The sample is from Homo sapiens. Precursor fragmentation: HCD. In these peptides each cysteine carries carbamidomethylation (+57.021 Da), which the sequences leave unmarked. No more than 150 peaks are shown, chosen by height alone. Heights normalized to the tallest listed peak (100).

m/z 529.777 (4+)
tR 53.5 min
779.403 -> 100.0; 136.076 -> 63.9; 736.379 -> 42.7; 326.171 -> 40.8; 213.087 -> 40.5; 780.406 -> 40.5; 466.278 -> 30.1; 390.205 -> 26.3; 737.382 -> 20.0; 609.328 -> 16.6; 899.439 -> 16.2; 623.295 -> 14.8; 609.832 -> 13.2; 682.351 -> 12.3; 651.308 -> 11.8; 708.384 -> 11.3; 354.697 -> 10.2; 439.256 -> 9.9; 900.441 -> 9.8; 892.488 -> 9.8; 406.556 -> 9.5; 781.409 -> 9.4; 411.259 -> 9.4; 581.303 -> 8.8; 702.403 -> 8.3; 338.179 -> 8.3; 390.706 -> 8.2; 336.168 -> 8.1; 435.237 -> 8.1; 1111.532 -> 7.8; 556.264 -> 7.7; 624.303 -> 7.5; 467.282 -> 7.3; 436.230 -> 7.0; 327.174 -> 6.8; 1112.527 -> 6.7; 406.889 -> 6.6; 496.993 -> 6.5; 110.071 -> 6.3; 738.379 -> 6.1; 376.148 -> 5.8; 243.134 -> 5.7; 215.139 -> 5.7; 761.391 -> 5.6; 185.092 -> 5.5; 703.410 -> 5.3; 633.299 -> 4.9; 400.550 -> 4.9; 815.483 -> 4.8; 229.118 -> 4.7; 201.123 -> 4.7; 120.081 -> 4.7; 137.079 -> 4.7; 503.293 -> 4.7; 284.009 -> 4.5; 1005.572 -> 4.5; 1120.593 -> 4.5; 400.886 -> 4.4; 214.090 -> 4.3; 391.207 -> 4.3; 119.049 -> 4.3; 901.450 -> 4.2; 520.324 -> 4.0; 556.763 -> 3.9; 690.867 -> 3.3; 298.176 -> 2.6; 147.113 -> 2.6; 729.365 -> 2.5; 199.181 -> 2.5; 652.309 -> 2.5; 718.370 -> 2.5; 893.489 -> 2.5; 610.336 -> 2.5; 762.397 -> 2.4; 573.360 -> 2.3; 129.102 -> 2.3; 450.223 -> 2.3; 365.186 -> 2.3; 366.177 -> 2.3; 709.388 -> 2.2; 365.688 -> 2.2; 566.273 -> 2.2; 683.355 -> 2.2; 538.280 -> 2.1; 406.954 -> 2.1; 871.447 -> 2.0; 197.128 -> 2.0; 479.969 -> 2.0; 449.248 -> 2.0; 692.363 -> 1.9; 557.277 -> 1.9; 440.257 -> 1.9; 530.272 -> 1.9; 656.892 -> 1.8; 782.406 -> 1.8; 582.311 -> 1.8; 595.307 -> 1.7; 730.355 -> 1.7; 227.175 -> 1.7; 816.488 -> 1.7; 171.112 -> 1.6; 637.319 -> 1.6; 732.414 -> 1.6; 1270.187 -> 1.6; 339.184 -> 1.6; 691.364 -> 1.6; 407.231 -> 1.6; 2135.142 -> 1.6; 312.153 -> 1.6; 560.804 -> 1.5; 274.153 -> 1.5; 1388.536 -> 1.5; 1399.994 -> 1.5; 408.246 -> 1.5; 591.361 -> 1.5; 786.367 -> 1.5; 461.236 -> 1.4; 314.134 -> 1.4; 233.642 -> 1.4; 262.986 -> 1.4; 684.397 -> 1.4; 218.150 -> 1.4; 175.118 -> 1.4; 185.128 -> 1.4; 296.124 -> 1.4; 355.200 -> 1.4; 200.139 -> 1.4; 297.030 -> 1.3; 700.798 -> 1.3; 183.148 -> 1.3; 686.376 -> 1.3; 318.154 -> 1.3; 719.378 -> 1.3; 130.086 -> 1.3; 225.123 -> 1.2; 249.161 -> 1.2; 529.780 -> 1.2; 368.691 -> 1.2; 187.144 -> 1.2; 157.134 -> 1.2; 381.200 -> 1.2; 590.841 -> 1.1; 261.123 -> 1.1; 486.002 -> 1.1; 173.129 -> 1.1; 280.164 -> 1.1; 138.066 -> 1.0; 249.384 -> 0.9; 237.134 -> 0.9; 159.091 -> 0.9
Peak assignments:
- 110.071: immonium H
- 129.102: y1-H2O
- 130.086: y1-NH3
- 136.076: immonium Y
- 137.079: immonium Y 13C
- 147.113: y1
- 171.112: a2
- 185.092: int. PD-CO
- 199.181: int. LL-CO
- 201.123: int. DL-CO
- 213.087: int. PD
- 214.090: int. PD 13C
- 227.175: int. LL
- 229.118: int. DL
- 233.642: y3^2
- 237.134: int. HV
- 261.123: int. YP
- 296.124: int. PTD-H2O
- 312.153: b6^2
- 314.134: int. PTD
- 318.154: b3-H2O
- 326.171: int. PDL
- 327.174: int. PDL 13C
- 336.168: b3
- 338.179: int. THV
- 339.184: int. THV 13C
- 368.691: b7^2
- 376.148: int. YPD
- 381.200: y6-H2O^2
- 390.205: y6^2
- 390.706: y6^2 13C
- 391.207: y6^2 13C2
- 406.556: y10^3
- 406.889: y10^3 13C
- 435.237: b4
- 439.256: int. PDLL
- 440.257: int. PDLL 13C
- 449.248: y3-NH3
- 450.223: b8^2
- 466.278: y3
- 467.282: y3 13C
- 503.293: y8^2
- 529.780: precursor^4
- 538.280: a5
- 556.264: b10^2
- 556.763: b10^2 13C
- 560.804: y9^2
- 566.273: b5
- 581.303: y4
- 582.311: y4 13C
- 609.328: y10^2
- 609.832: y10^2 13C
- 610.336: y10^2 13C2
- 623.295: b6
- 624.303: b6 13C
- 633.299: int. PTDYR
- 682.351: y5
- 683.355: y5 13C
- 690.867: y11^2
- 691.364: y11^2 13C
- 708.384: a7
- 709.388: a7 13C
- 718.370: b7-H2O
- 719.378: b7-H2O 13C
- 736.379: b7
- 737.382: b7 13C
- 761.391: y6-H2O
- 762.397: y6-H2O 13C
- 779.403: y6
- 780.406: y6 13C
- 781.409: y6 13C2
- 782.406: y6 13C3
- 871.447: a8
- 892.488: y7
- 893.489: y7 13C
- 899.439: b8
- 900.441: b8 13C
- 901.450: b8 13C2
- 1005.572: y8
- 1111.532: b10
- 1112.527: b10 13C
- 1120.593: y9
Candidate sequences:
  PTHVMGLYPDLLPTDYRK - 99%
Theoretical neutral mass: 2115.0823 Da
Intensity explained: 80%
Bond coverage: 14 of 17
Protein: Vam6/Vps39-like protein (VPS39, Q96JC1)
Species: Homo sapiens
Neutral mass: 2115.079 Da
Order not fixed by the main ion series: P1-H3, Y16-R17